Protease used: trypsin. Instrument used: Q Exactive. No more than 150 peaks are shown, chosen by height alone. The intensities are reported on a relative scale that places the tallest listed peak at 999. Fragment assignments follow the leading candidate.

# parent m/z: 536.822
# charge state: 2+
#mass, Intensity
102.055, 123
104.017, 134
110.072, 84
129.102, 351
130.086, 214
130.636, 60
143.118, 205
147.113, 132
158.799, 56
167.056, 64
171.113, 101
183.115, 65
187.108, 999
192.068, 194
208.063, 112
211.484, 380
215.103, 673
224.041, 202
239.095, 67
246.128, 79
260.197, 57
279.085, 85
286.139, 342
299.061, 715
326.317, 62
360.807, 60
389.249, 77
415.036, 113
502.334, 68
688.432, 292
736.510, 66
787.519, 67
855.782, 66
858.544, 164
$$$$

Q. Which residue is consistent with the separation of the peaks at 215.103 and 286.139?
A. Spacing 71.036 -> alanine (A), residue mass 71.037.

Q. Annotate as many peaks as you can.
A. 147.113 [y1 +K], 389.249 [y3 +NK], 502.334 [y4 +L], 688.432 [y6 +SV], 787.519 [y7 +V], 858.544 [y8 +A], 215.103 [b2 +DV], 286.139 [b3 +A], 129.102 [y1-H2O], 130.086 [y1-NH3], 187.108 [a2], 143.118 [int VA-CO], 171.113 [int VA]

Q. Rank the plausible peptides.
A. DVAVSVLNKK [99%]

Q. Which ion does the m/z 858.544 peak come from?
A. The annotation at m/z 858.544 is y8, which stands for the last 8 residues (AVSVLNKK), charge 1+.

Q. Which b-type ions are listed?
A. b2 and b3.